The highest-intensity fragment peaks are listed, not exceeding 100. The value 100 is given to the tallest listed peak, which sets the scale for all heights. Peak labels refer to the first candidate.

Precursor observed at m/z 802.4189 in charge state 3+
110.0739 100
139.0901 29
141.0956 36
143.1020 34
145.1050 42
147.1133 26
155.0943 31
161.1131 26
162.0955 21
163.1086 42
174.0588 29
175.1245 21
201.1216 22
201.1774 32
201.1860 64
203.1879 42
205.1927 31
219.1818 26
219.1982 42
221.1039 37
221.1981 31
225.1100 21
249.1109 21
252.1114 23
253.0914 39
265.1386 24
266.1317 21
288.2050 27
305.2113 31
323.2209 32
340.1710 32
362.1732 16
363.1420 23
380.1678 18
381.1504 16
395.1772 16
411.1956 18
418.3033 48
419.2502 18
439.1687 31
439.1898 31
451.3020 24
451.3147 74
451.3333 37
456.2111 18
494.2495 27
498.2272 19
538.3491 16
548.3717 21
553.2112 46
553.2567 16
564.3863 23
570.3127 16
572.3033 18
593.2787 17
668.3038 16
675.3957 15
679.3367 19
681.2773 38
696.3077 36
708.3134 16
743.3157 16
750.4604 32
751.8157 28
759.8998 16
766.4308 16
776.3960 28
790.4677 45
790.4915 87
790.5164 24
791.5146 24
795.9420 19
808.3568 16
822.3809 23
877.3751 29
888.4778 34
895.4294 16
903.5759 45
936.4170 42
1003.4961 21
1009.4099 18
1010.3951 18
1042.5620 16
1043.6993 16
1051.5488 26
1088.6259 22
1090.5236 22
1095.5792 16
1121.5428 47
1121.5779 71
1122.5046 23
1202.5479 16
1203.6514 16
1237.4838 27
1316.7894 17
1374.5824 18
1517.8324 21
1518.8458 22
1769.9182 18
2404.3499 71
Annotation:
110.0739	imm. H
174.0588	b1
305.2113	cleaved tag
380.1678	int. QHN
381.1504	int. DHQ
439.1687	b3
439.1898	b7-NH3++
451.3147	y1
553.2112	b4
681.2773	b5
743.3157	b12-NH3++
751.8157	b12++
790.4915	y4
808.3568	b13++
877.3751	b7-NH3
903.5759	y5
1009.4099	b8
1122.5046	b9
1374.5824	b11
Assignment: (+42.01)-MQHNQNVDIDHQLPEIK(+304.21)
Confidence: 0.99
PTMs: acetylation on the N-terminus and an iTRAQ 8-plex tag on K17 | Chemical formula: C96[13C]7H165N30[15N]O33S | Monoisotopic mass: 2404.2112 Da | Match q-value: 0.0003 | Protein match: Uncharacterized protein (Ahy_A08g040166, A0A445BYD2) | Observed mass: 2404.235 Da

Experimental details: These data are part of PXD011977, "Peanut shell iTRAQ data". Source organism: Arachis hypogaea. Experimental condition: run type: fraction series; material: shell; extract: high-pH reversed-phase peptide fraction; itraq channels: mixed treatment conditions. Proteins were proteolysed with trypsin. Instrument for these spectra: TripleTOF 5600.